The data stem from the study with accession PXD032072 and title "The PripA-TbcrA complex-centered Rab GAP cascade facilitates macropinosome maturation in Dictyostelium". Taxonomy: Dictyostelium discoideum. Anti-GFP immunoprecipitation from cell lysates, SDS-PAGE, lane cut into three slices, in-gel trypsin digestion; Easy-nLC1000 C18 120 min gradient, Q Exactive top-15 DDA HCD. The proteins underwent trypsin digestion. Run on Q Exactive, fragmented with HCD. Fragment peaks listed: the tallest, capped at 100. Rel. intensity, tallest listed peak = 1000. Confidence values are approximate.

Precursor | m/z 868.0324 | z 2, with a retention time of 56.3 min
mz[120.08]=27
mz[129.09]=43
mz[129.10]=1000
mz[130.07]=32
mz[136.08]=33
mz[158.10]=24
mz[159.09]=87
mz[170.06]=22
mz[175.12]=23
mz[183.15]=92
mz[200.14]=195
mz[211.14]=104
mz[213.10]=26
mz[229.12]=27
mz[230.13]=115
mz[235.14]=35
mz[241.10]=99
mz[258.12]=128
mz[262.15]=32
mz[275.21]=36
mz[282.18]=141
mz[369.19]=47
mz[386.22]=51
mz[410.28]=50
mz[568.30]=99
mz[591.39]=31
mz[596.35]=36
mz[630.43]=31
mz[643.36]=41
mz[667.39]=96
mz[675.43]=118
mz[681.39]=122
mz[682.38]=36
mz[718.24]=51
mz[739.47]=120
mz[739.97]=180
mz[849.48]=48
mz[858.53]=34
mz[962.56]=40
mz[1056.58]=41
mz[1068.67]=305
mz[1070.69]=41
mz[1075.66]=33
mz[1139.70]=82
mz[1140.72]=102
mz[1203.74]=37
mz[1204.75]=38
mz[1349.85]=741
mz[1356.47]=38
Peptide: WAKPLAPIVEELLKK (90%)
Modified residues: none | Error: +3.4 ppm | Matched intensity: 72% | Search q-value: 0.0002 | Source protein: Major vault protein beta (mvpB, P54659) | Residues: 424-438 | Order taken from the database: W1-A2, P4-L5, P7-I8, V9-L13
Peak labels:
| m/z | ion |
|---|---|
| 129.10 | y1-H2O |
| 159.09 | W immonium |
| 230.13 | a2 |
| 258.12 | b2 |
| 275.21 | y2 |
| 282.18 | PLA internal |
| 369.19 | b3-NH3 |
| 386.22 | b3 |
| 410.28 | AKPL internal |
| 568.30 | PIVEE internal |
| 591.39 | PLAPIV internal |
| 596.35 | b5 |
| 667.39 | b6 |
| 675.43 | y12++ |
| 681.39 | PIVEEL internal |
| 739.47 | y13++ |
| 739.97 | y13++ 13C |
| 858.53 | y7 |
| 1068.67 | y9 |
| 1139.70 | y10 |
| 1349.85 | y12 |